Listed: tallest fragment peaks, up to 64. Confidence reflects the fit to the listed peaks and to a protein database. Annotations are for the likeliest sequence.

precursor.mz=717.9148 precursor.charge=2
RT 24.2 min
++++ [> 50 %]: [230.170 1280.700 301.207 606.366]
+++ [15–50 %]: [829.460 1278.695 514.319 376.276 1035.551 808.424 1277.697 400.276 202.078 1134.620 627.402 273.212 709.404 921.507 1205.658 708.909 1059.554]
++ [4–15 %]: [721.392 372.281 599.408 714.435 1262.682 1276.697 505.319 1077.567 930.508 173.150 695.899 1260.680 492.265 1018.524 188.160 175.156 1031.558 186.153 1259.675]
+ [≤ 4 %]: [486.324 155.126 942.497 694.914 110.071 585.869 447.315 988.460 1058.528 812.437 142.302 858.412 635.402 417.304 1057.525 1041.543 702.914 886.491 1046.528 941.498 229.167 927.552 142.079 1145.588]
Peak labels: 376.276: y1 | 505.319: y2 | 606.366: y3 | 721.392: y4 | 808.424: y5 | 921.507: y6 | 1035.551: y7 | 1134.620: y8 | 301.207: b1 | 400.276: b2 | 514.319: b3 | 627.402: b4 | 714.435: b5 | 829.460: b6 | 930.508: b7 | 1059.554: b8 | 1018.524: y7-NH3 | 812.437: b6-NH3 | 1041.543: b8-H2O | 273.212: a1 | 372.281: a2 | 486.324: a3 | 599.408: a4 | 1031.558: a8 | 708.909: precursor-H2O^2+ | 709.404: precursor-NH3^2+ | 230.170: whole tag
Shortlist:
1. [+229.1629]-AVNLSDTEK[+229.1629]	99%
PTMs: a TMT 6/10/11-plex tag on the N-terminus and a TMT 6/10/11-plex tag on K9
Monoisotopic mass: 1433.8132 Da
Precursor mass error: +1.3 ppm
Explained intensity: 67%
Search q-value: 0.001
Observed mass: 1433.815 Da
Specificity: one end was not made by the enzyme

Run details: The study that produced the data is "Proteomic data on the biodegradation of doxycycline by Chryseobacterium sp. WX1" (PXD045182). Origin (species): Chryseobacterium sp. P567. Sample conditions: strain: WX1; material: cells; time: 24 h; medium: doxycycline degradation medium. Enzymatic digestion was performed using trypsin. Fragmentation was carried out by HCD, with Orbitrap Exploris 480 as the instrument.